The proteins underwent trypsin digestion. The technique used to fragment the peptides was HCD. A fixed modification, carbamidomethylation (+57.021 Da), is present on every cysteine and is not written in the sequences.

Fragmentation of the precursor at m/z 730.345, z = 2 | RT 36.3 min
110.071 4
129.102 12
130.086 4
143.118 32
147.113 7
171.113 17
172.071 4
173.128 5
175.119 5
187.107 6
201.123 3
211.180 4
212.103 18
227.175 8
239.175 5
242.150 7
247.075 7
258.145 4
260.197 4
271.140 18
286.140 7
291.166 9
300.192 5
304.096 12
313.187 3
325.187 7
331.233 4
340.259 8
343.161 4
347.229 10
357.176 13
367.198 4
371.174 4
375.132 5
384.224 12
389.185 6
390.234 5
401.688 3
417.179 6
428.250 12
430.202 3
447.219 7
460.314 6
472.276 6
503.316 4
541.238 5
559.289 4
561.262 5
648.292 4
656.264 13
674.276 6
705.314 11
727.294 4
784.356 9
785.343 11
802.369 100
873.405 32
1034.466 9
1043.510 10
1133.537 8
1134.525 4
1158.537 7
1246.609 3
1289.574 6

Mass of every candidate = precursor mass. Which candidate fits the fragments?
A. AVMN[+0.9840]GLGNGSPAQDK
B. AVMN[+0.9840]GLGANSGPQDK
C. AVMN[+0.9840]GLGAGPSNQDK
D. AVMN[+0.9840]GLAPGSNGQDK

D, peptide AVMN[+0.9840]GLAPGSNGQDK. Matching the b and y ions to the spectrum gives 7 for A, 7 for B, 7 for C and 13 for D.

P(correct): 99%
Peak identities: 802.369 y8, 143.118 a2, 873.405 y9, 171.113 b2, 357.176 internal N[+0.9840]GLA, 129.102 y1-H2O, 304.096 internal MN[+0.9840]G, 785.343 y8-NH3, 705.314 y7, 1043.510 y11, 784.356 y8-H2O, 1158.537 y12, 447.219 y4, 286.140 internal N[+0.9840]GL, 247.075 internal MN[+0.9840], 242.150 internal GLA, 147.113 y1, 389.185 a4, 417.179 b4, 1289.574 y13, 561.262 y5, 541.238 internal PGSNGQ, 172.071 internal NG, 130.086 y1-NH3, 648.292 y6, 401.688 y8^2